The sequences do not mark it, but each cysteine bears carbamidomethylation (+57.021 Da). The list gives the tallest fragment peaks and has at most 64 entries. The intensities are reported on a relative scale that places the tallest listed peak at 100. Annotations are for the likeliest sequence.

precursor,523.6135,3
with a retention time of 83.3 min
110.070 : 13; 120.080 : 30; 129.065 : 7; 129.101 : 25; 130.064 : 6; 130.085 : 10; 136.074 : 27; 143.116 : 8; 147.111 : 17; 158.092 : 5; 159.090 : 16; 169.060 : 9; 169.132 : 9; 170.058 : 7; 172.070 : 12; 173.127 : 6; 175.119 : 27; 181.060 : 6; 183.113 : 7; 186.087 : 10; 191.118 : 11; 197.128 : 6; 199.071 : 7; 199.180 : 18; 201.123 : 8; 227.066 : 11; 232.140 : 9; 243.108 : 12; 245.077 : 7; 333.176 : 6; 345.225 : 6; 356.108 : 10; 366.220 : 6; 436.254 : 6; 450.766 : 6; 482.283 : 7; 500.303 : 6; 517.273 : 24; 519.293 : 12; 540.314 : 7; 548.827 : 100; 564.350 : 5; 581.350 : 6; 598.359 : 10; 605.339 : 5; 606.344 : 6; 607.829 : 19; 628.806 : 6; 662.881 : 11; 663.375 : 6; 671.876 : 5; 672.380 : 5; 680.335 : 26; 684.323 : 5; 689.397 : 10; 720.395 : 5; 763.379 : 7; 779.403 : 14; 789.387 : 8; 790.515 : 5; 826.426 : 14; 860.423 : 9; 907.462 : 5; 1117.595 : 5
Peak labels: 175.119 is y1; 450.766 is y7(2+); 500.303 is y8(2+); 548.827 is y9(2+); 598.359 is y10(2+); 662.881 is y11(2+); 720.395 is y12(2+); 245.077 is b2; 158.092 is y1-NH3; 540.314 is y9-NH3(2+); 227.066 is b2-H2O; 356.108 is b3-H2O
Top candidate: EDEVPVLRDELVR [very high]
Mods: none | Elemental formula: C67H113N19O24 | Bonds covered: 7 of 12 | Source protein: Eukaryotic translation initiation factor 5B (eif5b, A0A671U8Y3) | Residues: 812-824 | Species: Sparus aurata | Measured neutral mass: 1567.819 Da | Stretches of unproven order: L7-V12

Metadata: The sample analysed here came from Sparus aurata. Conditions of this sample: material: skin mucus; treatment: hypoxia. Proteins were proteolysed with trypsin. Instrument for these spectra: Q Exactive.